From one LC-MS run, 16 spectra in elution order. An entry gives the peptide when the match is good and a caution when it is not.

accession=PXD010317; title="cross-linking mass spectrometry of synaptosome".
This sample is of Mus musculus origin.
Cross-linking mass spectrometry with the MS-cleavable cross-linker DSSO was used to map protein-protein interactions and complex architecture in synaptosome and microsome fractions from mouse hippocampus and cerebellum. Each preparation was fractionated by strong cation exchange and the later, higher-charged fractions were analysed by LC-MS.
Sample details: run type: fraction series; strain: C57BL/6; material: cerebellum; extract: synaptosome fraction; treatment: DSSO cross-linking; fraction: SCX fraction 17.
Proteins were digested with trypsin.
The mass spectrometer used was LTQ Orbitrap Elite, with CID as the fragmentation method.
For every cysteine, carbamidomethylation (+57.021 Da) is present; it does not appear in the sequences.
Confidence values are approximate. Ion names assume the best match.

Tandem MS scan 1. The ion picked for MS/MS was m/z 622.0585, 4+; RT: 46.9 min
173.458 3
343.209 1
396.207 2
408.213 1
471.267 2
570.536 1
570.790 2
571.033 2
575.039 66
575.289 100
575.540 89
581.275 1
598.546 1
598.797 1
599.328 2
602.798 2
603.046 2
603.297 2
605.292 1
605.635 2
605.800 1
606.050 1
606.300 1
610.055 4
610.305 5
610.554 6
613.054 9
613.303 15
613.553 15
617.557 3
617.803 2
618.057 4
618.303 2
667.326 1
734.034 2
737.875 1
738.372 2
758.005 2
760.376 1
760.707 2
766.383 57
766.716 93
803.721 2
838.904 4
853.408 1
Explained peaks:
ion	m/z
y3+	343.209
b8-H2O++	396.207
y4+	471.267
y21++++	575.039
y21++++ isotope	575.289
y21++++ 2nd isotope	575.540
y5+	599.328
y16+++	605.292
parent-H2O++++	617.557
parent-NH3++++	617.803
parent-NH3++++ isotope	618.057
parent-NH3++++ 2nd isotope	618.303
y18+++	667.326
y20+++	734.034
y13++	737.875
y13++ isotope	738.372
y21+++	766.383
y21+++ isotope	766.716
y15++	838.904
b17-H2O++	853.408
Rank 1: STPSLSVHSDSRPPSSTYQQAPR
Assignment confidence: very likely
Modified residues: none
Precursor error: +2.2 ppm
Order not fixed by the main ion series: S1-T2, S4-L5, S6-V7, S9-D10, S11-Y18, A21-R23

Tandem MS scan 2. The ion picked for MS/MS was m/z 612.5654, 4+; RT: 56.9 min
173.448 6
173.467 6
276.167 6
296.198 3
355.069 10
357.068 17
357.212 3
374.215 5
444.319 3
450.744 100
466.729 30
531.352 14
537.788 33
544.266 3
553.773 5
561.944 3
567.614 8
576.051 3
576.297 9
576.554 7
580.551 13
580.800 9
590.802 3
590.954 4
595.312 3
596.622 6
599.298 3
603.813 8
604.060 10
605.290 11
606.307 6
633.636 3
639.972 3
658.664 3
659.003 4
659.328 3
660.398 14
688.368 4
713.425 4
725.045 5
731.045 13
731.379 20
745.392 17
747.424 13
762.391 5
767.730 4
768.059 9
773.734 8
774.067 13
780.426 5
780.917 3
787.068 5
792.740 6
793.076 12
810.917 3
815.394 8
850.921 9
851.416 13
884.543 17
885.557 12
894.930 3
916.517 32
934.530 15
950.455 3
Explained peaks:
ion	m/z
y7++	374.215
y4+	444.319
y5+	531.352
b17+++	567.614
y22++++	580.551
y22++++ isotope	580.800
b18+++	596.622
y6+	660.398
y21+++	731.045
y21+++ isotope	731.379
y7+	747.424
b23+++	767.730
b23+++ isotope	768.059
y22+++	773.734
y22+++ isotope	774.067
y23+++	792.740
y23+++ isotope	793.076
b16++	815.394
b17++	850.921
b17++ isotope	851.416
b19-NH3++	950.455
Rank 1: AGQENISVSKRDTAGDASESALLK
Assignment confidence: very likely
Modified residues: none
Precursor error: +1.0 ppm
Order not fixed by the main ion series: E4-D16, A21-L23

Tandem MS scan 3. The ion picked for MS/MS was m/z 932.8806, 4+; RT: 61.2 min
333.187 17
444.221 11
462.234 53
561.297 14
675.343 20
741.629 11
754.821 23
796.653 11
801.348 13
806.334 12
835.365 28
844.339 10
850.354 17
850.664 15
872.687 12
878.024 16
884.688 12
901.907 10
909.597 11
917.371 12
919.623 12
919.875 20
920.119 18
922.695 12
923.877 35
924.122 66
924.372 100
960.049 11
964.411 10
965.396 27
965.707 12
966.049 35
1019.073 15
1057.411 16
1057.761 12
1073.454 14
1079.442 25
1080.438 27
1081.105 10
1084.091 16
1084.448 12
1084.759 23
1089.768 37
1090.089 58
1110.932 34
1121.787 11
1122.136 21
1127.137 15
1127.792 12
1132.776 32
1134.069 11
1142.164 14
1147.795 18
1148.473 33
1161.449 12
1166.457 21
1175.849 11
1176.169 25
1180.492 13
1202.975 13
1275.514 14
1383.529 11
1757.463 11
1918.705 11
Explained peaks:
ion	m/z
y3+	333.187
y4-H2O+	444.221
y4+	462.234
y5+	561.297
y6+	675.343
y14++	754.821
b14++	801.348
y7+	835.365
b23+++	850.354
y8+	964.411
b26+++	965.396
y9+	1079.442
y9+ isotope	1080.438
b29+++	1089.768
b19++	1110.932
b30+++	1132.776
b31+++	1166.457
y10+	1180.492
b21++	1202.975
Rank 1: CQPGFHSLTEAGCRPCSCDPSGSTDECNVETGR
Assignment confidence: very likely
Modified residues: only the fixed ones
Precursor error: +3.2 ppm
Order not fixed by the main ion series: C1-R14, P15-D19, P20-S21, G22-S23, G32-R33

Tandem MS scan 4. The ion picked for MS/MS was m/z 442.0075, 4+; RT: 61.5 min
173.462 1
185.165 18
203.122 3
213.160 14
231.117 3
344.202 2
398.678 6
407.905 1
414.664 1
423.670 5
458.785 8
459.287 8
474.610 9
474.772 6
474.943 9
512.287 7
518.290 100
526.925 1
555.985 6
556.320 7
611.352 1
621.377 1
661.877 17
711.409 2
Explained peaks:
ion	m/z
a2+	185.165
internal MV-CO	203.122
b2+	213.160
internal MV	231.117
b3+	344.202
y12+++	407.905
y14+++	474.610
y14+++ isotope	474.943
y15+++	518.290
y16+++	555.985
y16+++ isotope	556.320
y12++	611.352
y13++	661.877
y14++	711.409
Rank 1: VIMVTGDHPITAKAIAK
Assignment confidence: very likely
Modified residues: none
Precursor error: +2.3 ppm
Order not fixed by the main ion series: G6-K17

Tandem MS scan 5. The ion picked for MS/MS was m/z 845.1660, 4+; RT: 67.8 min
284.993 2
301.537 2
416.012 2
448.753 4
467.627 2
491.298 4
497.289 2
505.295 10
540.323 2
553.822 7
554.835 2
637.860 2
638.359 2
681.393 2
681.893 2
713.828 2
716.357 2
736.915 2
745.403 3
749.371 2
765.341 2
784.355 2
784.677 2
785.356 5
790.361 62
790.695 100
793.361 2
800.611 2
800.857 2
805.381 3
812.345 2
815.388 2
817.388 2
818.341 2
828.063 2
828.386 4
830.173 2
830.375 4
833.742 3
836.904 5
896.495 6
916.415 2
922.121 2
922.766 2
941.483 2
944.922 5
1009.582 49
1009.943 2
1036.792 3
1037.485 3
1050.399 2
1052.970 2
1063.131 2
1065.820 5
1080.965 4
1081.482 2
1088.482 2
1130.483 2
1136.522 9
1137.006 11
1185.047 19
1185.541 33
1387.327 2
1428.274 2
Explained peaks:
ion	m/z
b10++	448.753
b11++	505.295
b12++	553.822
b14++	637.860
b14++ isotope	638.359
b15++	681.393
b15++ isotope	681.893
b16++	745.403
y17++	749.371
y18-NH3++	784.355
y26+++	790.361
y26+++ isotope	790.695
y27+++	828.063
b10+	896.495
y20++	916.415
y21++	944.922
b11+	1009.582
y25++	1136.522
y26++	1185.047
y26++ isotope	1185.541
Rank 1: GSGGSRLPLALPPASQGCSSGGSGSSAGGSGNPRPPR
Assignment confidence: toss-up

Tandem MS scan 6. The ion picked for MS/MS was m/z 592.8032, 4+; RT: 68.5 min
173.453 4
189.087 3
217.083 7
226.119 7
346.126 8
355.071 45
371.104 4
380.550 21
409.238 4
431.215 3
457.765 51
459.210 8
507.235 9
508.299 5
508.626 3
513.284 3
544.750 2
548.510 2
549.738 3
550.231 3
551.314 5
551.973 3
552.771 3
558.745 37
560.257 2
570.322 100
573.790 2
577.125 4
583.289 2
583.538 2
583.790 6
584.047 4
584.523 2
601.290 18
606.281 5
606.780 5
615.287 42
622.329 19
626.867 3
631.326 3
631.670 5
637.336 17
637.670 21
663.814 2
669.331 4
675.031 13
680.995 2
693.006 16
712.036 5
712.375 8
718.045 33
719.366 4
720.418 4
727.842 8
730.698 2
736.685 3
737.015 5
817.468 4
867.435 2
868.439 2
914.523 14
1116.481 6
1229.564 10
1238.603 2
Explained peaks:
ion	m/z
a2+	189.087
b2+	217.083
internal PQ	226.119
b3+	346.126
y10+++	380.550
a4+	431.215
y8++	457.765
b4+	459.210
y9-NH3++	513.284
b9-H2O++	549.738
b9-NH3++	550.231
b9++	558.745
y10++	570.322
b10-H2O++	606.281
b10-NH3++	606.780
b10++	615.287
y11++	626.867
y16+++	637.336
y16+++ isotope	637.670
b11++	663.814
y17+++	675.031
y18+++	718.045
y6+	720.418
b12++	727.842
y7+	817.468
y8+	914.523
b9+	1116.481
b10+	1229.564
Rank 1: SEEIEEENRIPQPPPITHPR
Assignment confidence: near certain
Modified residues: none
Precursor error: +0.8 ppm
Order not fixed by the main ion series: S1-E2, E5-R9, P15-R20

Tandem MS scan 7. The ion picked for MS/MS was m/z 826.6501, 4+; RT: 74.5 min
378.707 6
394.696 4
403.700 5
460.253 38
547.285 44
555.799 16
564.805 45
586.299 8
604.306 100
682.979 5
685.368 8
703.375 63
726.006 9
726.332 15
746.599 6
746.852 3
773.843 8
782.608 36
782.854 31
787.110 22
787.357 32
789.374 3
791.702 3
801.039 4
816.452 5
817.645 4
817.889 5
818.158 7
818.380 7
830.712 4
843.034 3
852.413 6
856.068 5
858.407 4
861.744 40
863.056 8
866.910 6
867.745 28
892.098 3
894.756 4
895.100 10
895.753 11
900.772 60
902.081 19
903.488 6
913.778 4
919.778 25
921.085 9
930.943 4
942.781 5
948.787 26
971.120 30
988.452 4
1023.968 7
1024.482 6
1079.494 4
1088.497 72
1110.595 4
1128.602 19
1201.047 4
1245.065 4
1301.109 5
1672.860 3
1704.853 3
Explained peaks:
ion	m/z
y4+	460.253
y5+	547.285
y11-H2O++	555.799
y11++	564.805
y6-H2O+	586.299
y6+	604.306
b18+++	682.979
y7-H2O+	685.368
y7+	703.375
b19+++	726.006
b21+++	801.039
y8+	816.452
b15-NH3++	858.407
b15++	866.910
b23+++	867.745
b24+++	900.772
y9+	903.488
b25+++	919.778
b16++	930.943
b26+++	948.787
b17++	988.452
b18++	1023.968
b19-H2O++	1079.494
b19++	1088.497
y11-H2O+	1110.595
y11+	1128.602
b21++	1201.047
b23++	1301.109
Rank 1: ERSYLEEAPERSEGVQDAEPQSLVGSPSTR
Assignment confidence: very likely
Modified residues: none
Precursor error: +1.9 ppm
Order not fixed by the main ion series: E1-V15, P20-Q21, P27-R30

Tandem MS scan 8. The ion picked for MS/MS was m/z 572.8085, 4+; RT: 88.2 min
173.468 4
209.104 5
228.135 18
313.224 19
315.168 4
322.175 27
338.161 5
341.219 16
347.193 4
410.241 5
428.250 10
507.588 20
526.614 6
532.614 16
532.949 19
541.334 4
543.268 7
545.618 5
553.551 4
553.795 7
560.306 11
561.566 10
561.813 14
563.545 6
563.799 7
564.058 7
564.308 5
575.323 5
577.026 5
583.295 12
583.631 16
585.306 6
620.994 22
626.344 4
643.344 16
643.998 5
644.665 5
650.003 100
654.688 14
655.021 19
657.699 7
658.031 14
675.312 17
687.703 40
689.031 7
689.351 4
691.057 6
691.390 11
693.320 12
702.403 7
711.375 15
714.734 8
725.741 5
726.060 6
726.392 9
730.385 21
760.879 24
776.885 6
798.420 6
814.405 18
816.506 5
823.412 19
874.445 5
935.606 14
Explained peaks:
ion	m/z
b3+	228.135
a4+	313.224
internal SIN	315.168
b4+	341.219
b5-H2O+	410.241
b5+	428.250
y13+++	507.588
b6+	541.334
y15+++	583.295
y15+++ isotope	583.631
y16+++	620.994
y17+++	650.003
y18+++	687.703
b14-H2O++	691.390
y19+++	711.375
y20+++	730.385
y13++	760.879
y15++	874.445
Rank 1: VGAISINIPQHPATLHSM(ox)MVR
Assignment confidence: toss-up
Close rivals: VGAISINIPQHPATLHSMM(ox)VR [toss-up]
Same sequence; the site is what is uncertain.

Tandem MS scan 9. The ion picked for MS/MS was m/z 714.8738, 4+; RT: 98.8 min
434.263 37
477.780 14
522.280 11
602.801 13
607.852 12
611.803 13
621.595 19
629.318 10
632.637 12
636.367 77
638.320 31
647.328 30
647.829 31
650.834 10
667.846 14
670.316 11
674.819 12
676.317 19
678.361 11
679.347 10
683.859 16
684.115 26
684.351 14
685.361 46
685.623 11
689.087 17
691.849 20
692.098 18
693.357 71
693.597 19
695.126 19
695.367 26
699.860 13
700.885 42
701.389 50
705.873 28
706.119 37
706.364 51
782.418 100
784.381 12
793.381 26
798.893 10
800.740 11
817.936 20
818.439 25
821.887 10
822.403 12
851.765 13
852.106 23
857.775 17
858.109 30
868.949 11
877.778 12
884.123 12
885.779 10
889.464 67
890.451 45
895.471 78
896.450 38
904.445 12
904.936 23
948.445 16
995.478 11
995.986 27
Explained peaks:
ion	m/z
y8++	434.263
y9++	477.780
b13-H2O++	602.801
y11++	607.852
b13++	611.803
y12++	636.367
b14-H2O++	638.320
b14++	647.328
b14++ isotope	647.829
y13++	700.885
y13++ isotope	701.389
y14++	782.418
b16-H2O++	784.381
b16++	793.381
y15++	817.936
y15++ isotope	818.439
b17++	821.887
y25+++	857.775
y25+++ isotope	858.109
y26+++	895.471
b20++	995.478
Rank 1: TALGVHPETGTGTAYEGFLSVPRPSGVR
Assignment confidence: very likely
Modified residues: none
Precursor error: +3.3 ppm
Order not fixed by the main ion series: T1-A2, G4-T13, F18-L19, V21-R28

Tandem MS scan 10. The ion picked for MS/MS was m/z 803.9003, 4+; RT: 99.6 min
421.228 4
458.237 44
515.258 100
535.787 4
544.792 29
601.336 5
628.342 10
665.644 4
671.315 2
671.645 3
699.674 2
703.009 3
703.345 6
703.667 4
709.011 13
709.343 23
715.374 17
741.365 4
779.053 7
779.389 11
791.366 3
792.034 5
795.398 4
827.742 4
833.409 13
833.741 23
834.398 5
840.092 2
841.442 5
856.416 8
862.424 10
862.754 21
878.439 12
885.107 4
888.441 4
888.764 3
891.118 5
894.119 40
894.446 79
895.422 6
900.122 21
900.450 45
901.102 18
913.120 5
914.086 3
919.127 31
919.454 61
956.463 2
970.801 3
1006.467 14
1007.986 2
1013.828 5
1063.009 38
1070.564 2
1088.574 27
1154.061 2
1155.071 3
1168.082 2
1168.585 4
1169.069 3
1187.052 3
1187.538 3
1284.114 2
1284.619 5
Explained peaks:
ion	m/z
y4+	458.237
y5+	515.258
y10-H2O++	535.787
y10++	544.792
y11++	601.336
y6+	628.342
b21+++	671.315
b21+++ isotope	671.645
b22+++	709.011
b22+++ isotope	709.343
y7+	715.374
b23+++	741.365
b24+++	779.053
b24+++ isotope	779.389
b25+++	833.409
b25+++ isotope	833.741
b26+++	862.424
b26+++ isotope	862.754
y8+	878.439
b27+++	900.122
b27+++ isotope	900.450
b28+++	919.127
b28+++ isotope	919.454
b21++	1006.467
b22++	1063.009
y10-H2O+	1070.564
y10+	1088.574
b24++	1168.082
b24++ isotope	1168.585
b26-H2O++	1284.114
b26-NH3++	1284.619
Rank 1: ASNPAGSGPNHHAPQLSSDSVLPLYSLGPGER
Assignment confidence: very likely
Modified residues: none
Precursor error: +2.3 ppm
Order not fixed by the main ion series: A1-V21, P29-R32

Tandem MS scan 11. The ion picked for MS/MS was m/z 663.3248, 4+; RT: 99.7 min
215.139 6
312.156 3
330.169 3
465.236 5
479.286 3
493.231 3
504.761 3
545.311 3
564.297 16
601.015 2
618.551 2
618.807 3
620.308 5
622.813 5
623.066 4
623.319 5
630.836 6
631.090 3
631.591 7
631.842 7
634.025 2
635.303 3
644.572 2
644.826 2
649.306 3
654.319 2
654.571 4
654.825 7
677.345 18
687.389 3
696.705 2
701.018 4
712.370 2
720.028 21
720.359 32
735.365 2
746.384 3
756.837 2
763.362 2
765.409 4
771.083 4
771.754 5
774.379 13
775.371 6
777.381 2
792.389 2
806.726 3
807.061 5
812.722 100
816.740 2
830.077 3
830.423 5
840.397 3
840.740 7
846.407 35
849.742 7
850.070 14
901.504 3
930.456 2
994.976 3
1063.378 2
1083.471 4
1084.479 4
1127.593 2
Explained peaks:
ion	m/z
b2+	215.139
b3-H2O+	312.156
b3+	330.169
a4+	465.236
b4+	493.231
y10++	564.297
y16+++	620.308
b11++	649.306
y12++	677.345
y18+++	701.018
y19+++	720.028
y19+++ isotope	720.359
y20+++	774.379
b7+	792.389
y21+++	812.722
y22+++	846.407
y8+	901.504
y10+	1127.593
Rank 1: ITDYGLESFRDPEPEQGHTLFAK
Assignment confidence: very likely
Modified residues: none
Precursor error: -0.4 ppm
Order not fixed by the main ion series: L6-E7, S8-D11, P12-E13, P14-E15, Q16-K23

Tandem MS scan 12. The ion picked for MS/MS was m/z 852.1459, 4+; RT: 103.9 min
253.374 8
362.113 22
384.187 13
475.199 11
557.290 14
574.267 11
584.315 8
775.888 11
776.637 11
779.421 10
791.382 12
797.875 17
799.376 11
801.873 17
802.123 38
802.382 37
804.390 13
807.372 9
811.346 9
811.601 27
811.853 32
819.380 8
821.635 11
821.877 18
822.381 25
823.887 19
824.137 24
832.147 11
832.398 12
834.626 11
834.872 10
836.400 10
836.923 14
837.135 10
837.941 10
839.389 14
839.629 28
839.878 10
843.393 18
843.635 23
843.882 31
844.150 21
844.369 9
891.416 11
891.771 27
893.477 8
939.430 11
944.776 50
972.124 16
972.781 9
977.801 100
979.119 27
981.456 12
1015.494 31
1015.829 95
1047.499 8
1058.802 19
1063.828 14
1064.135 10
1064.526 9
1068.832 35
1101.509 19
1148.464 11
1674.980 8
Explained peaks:
ion	m/z
b3+	362.113
b4+	475.199
b5+	574.267
y13++	779.421
y27++++	801.873
y27++++ isotope	802.123
y21+++	804.390
y14++	836.923
y23+++	891.416
y15++	893.477
y24+++	944.776
b26+++	972.781
y25+++	977.801
y26+++	1015.494
y26+++ isotope	1015.829
y27+++	1068.832
Rank 1: NSCIVCNM(ox)GHSNTEIDVASLRTPELTWER
Assignment confidence: very likely
Modified residues: oxidation on M8
Precursor error: -0.1 ppm
Order not fixed by the main ion series: N1-S2, N7-M8, G9-E14, V17-T26, W27-R29

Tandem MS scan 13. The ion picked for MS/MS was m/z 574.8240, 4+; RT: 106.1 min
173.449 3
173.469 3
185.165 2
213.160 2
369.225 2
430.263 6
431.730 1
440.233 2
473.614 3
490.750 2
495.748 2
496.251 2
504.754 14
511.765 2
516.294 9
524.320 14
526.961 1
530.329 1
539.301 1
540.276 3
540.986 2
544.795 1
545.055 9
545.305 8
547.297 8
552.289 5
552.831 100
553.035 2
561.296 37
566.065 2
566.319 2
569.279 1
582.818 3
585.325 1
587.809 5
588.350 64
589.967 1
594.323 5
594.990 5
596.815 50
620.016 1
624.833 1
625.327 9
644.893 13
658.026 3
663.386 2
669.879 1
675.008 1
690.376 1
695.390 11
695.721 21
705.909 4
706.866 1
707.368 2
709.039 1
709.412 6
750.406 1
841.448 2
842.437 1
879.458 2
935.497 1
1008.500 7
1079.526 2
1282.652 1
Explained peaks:
ion	m/z
a2+	185.165
b2+	213.160
y13+++	430.263
b8++	440.233
b9-H2O++	495.748
b9-H2O++ isotope	496.251
b9++	504.754
y15+++	516.294
y10++	524.320
y5+	530.329
y16+++	545.305
b10-H2O++	552.289
y11++	552.831
b10++	561.296
b11-H2O++	587.809
y12++	588.350
b11++	596.815
b12++	625.327
y13++	644.893
b6+	663.386
y14++	709.412
b8+	879.458
b9+	1008.500
Rank 1: LVHEALSEELAGPVHALAIQAK
Assignment confidence: very likely
Modified residues: none
Precursor error: +3.6 ppm
Order not fixed by the main ion series: L1-V2, H3-L6, P13-L17, A18-K22

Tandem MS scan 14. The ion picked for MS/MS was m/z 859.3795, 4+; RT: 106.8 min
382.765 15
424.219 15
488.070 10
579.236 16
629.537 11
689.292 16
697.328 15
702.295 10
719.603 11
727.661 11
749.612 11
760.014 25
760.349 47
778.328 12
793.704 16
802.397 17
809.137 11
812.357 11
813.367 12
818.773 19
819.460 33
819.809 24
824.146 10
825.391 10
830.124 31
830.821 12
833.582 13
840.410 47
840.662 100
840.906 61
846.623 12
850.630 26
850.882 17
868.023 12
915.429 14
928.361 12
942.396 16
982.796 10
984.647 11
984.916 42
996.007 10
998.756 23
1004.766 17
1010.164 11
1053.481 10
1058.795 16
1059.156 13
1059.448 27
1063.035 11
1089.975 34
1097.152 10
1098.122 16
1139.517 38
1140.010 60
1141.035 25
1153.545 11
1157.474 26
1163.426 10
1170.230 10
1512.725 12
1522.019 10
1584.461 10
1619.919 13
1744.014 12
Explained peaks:
ion	m/z
y3+	424.219
y9++	579.236
b19+++	689.292
y5+	697.328
b21+++	760.014
b21+++ isotope	760.349
b22+++	793.704
y6+	812.357
y6+ isotope	813.367
b17++	928.361
b26+++	942.396
b18++	984.916
y17++	1053.481
b28+++	1058.795
b20++	1089.975
b21++	1139.517
b21++ isotope	1140.010
y9+	1157.474
Rank 1: HSAESSTSEDNSPEHPYLPLVTDEDSWYNK
Assignment confidence: very likely
Modified residues: none
Precursor error: +0.9 ppm
Order not fixed by the main ion series: H1-P13, E14-Y17, D23-E24, N29-K30

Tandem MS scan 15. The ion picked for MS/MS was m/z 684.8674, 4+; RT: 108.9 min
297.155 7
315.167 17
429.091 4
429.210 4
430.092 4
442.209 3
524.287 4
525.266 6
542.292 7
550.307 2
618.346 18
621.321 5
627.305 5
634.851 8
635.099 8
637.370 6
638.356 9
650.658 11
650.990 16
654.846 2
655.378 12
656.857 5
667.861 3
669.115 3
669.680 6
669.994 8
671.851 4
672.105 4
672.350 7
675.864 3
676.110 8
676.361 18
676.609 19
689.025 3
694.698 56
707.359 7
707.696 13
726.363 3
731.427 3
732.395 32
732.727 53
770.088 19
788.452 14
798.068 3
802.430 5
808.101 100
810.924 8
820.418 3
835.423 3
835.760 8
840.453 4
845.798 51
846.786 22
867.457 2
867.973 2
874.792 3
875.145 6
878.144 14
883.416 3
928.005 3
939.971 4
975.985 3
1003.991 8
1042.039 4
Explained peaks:
ion	m/z
b3-H2O+	297.155
b3+	315.167
b4+	429.210
b5-H2O+	524.287
b5-NH3+	525.266
b5+	542.292
b10-NH3++	550.307
b6-H2O+	637.370
b6-NH3+	638.356
b6+	655.378
y12++	675.864
y19+++	694.698
y20+++	732.395
y20+++ isotope	732.727
y21+++	770.088
y22+++	808.101
y15++	810.924
y23+++	845.798
y16++	867.457
Rank 1: NSINLLPNHLAQALHVQSGPEEINK
Assignment confidence: very likely
Modified residues: none
Precursor error: +1.8 ppm
Order not fixed by the main ion series: N1-S2, P7-H9, A11-A13, L14-K25

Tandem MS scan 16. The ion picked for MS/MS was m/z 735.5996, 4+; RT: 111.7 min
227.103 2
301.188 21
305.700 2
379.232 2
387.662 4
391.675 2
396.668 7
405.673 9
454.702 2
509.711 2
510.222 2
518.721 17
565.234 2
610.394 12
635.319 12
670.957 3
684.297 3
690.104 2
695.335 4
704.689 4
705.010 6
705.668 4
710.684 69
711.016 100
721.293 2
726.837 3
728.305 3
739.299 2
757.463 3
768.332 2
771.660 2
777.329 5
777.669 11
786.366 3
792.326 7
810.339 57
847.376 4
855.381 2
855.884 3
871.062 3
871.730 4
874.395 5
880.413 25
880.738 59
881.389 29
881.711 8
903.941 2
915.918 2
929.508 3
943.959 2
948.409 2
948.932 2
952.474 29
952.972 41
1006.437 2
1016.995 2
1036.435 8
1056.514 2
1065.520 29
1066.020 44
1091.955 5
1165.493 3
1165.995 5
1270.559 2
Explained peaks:
ion	m/z
internal PE	227.103
y3+	301.188
y6++	305.700
y7++	379.232
b9-H2O++	396.668
b9++	405.673
b11-H2O++	509.711
b11++	518.721
b6+	565.234
y6+	610.394
y17+++	635.319
b19+++	670.957
y19+++	710.684
y19+++ isotope	711.016
b8-H2O+	721.293
b21+++	728.305
b8+	739.299
y7+	757.463
b22+++	777.329
b22+++ isotope	777.669
b9-H2O+	792.326
b9+	810.339
b24+++	847.376
b17++	855.381
b17++ isotope	855.884
y16++	903.941
y9+	929.508
y17-NH3++	943.959
b18++	948.409
y17++	952.474
y17++ isotope	952.972
y18++	1016.995
b11+	1036.435
y19-H2O++	1056.514
y19++	1065.520
y19++ isotope	1066.020
b21++	1091.955
b22++	1165.493
b22++ isotope	1165.995
b24++	1270.559
Rank 1: AGHSPDSSAPEPGSRFEWDGDFPLVPGK
Assignment confidence: very likely
Modified residues: none
Precursor error: +5.8 ppm
Order not fixed by the main ion series: A1-D6, G13-E17, G20-D21, P23-L24, P26-K28